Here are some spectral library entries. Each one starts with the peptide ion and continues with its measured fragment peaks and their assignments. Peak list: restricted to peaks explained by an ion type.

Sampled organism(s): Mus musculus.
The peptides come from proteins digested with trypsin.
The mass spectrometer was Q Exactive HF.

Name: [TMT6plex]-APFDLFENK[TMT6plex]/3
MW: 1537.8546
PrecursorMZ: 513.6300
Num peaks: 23
102.056 4 imm(E)
120.081 95 imm(F)
217.134 1 int(PF-CO)
230.171 45 cleaved tag
245.129 1 int(PF)
249.124 4 int(FE-CO)
273.213 11 a1+
277.119 2 int(FE)
301.208 37 b1+
360.156 7 int(PFD)
376.276 18 y1+
398.262 3 b2+
473.293 6 y2-NH3+
490.320 27 y2+
517.336 3 a3+
545.331 8 b3+
601.353 7 y3-H2O+
602.334 3 y3-NH3+
619.363 20 y3+
660.357 100 b4+
745.450 2 a5+
766.431 5 y4+
773.442 13 b5+
Match confidence: 99%

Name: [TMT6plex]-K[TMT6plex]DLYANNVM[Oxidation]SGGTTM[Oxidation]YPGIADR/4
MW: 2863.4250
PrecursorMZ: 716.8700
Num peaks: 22
136.076 23 imm(Y)
158.093 10 y1-NH3+
175.119 74 y1+
230.171 80 cleaved tag
351.732 100 b2++
361.184 9 y3+
408.274 27 b3++
454.229 8 int(PGIAD)
489.806 45 b4++
525.324 34 b5++
531.289 33 y5+
582.340 13 b6++
628.343 89 y6+
639.362 12 b7++
702.456 14 b2+
791.408 24 y7+
874.443 12 y8-CH4SO+
975.491 11 y9-CH4SO+
978.602 9 b4+
1049.646 9 b5+
1190.579 9 y12-CH4SO+
1277.618 11 y13-CH4SO+
Match confidence: 99%

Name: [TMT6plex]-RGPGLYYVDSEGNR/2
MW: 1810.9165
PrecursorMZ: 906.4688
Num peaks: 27
112.087 16 imm(R-NH3)
136.076 20 imm(Y)
158.093 12 y1-NH3+
175.119 58 y1+
212.103 7 int(GPG)
230.171 76 cleaved tag
272.136 9 y2-NH3+
329.158 9 y3-NH3+
346.184 41 y3+
386.272 26 b1+
426.267 8 b2-NH3+
518.792 11 b7++
544.249 8 y5-H2O+
545.232 9 y5-NH3+
562.259 100 y5+
580.342 10 b4-NH3+
625.841 22 b9++
693.425 18 b5-NH3+
856.491 21 b6-NH3+
873.513 6 b6+
897.460 8 precursor-H2O++
897.956 39 precursor-NH3++
1019.550 11 b7-NH3+
1233.650 13 b9-NH3+
1250.676 37 b9+
1369.648 9 y12+
1426.662 22 y13+
Match confidence: 99%

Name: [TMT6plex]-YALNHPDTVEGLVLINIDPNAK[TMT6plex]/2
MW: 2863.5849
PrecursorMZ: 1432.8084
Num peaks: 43
110.072 4 imm(H)
212.103 2 int(PN)
213.087 2 int(PD)
228.134 2 int(LN)
230.171 37 cleaved tag
235.119 2 int(HP)
252.110 2 int(NH)
296.124 3 int(PDT-H2O)
314.135 3 int(PDT)
365.239 5 a1+
376.276 19 y1+
393.234 15 b1+
413.204 2 int(PDTV)
436.276 5 a2+
447.314 15 y2+
464.272 25 b2+
542.247 2 int(PDTVE)
544.329 2 y3-NH3+
549.361 4 a3+
561.357 6 y3+
577.356 21 b3+
599.267 2 int(PDTVEG)
640.399 3 y4-H2O+
641.384 4 y4-NH3+
658.410 100 y4+
663.404 7 a4+
691.399 47 b4+
713.864 6 b11++
756.409 3 y5-NH3+
770.406 4 b12++
773.438 7 y5+
800.463 21 a5+
810.448 2 b5-H2O+
811.428 5 b5-NH3+
819.940 2 b13++
828.459 23 b5+
886.522 2 y6+
1000.566 4 y7+
1023.512 2 b7-NH3+
1040.539 6 b7+
1226.733 2 y9+
1369.699 2 b10+
1539.808 2 b12+
Match confidence: 99%